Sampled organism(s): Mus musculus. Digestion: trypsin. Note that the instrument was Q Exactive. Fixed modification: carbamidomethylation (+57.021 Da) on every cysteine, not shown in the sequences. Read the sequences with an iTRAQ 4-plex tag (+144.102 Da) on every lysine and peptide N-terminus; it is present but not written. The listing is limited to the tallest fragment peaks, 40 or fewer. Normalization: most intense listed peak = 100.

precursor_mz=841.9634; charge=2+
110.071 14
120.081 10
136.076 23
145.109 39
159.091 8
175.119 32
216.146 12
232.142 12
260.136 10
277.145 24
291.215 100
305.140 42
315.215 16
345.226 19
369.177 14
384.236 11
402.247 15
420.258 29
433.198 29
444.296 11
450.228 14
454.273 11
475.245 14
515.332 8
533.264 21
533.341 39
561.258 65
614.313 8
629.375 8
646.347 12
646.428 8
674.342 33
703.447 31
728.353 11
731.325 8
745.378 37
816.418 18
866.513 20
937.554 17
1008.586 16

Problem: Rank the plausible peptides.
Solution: SLVANLAAANCYK
Certainty: probable, 95%

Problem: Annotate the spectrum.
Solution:
y1: 291.215
tag ion: 145.109
immonium Y: 136.076
b2: 345.226
b9-H2O: 937.554
b1: 232.142
b3: 444.296
y4: 728.353
b5: 629.375
b4: 515.332
y3: 614.313
Probable co-eluting peptide: CQQLAAYGILEK, 2+, precursor 841.46. Ions: y2 420.258, b2 433.198, y3 533.341, b3 561.258, y4 646.428, b4 674.342, y5 703.447, b5 745.378, b6 816.418, y6 866.513, y8 1008.586